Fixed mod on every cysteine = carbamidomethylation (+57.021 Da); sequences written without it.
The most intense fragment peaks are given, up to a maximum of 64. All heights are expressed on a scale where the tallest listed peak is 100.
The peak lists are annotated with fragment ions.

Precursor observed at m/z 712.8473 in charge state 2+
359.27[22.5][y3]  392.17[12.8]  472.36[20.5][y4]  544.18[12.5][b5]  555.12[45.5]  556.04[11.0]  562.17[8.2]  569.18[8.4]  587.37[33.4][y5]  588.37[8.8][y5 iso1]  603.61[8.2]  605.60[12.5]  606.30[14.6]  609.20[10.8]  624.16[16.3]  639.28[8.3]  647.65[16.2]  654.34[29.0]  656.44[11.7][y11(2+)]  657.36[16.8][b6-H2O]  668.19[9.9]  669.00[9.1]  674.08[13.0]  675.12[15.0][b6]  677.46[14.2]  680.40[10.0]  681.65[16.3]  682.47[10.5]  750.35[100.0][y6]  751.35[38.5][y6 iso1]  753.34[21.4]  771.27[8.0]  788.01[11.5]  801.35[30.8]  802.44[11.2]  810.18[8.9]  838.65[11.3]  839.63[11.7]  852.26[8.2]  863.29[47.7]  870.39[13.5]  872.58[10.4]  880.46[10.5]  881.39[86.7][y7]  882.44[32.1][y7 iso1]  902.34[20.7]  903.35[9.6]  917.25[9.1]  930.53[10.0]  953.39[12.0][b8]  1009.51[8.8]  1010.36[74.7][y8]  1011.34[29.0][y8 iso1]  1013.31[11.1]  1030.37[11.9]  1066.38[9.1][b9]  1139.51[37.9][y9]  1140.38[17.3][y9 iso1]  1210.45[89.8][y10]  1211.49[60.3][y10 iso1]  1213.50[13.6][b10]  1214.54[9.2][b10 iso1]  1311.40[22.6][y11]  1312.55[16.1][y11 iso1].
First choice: ITAEEMYDIFGK[Label:13C(6)15N(2)] (99%)
Modified residues: a heavy SILAC label on K12 | Elemental formula: C58[13C]6H97N11[15N]2O21S | Theoretical neutral mass: 1423.6785 Da | Precursor mass error: +1.1 ppm | Backbone bonds with an ion: 10 of 11 | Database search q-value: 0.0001 | Order not fixed by the main ion series: G11-K12

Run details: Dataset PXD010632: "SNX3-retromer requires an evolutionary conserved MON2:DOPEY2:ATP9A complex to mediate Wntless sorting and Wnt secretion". This sample is of Homo sapiens origin. The digestion used trypsin. Tandem mass spectra were obtained on LTQ Orbitrap Velos by means of CID fragmentation. Expect fragment mass errors of up to 0.5 m/z.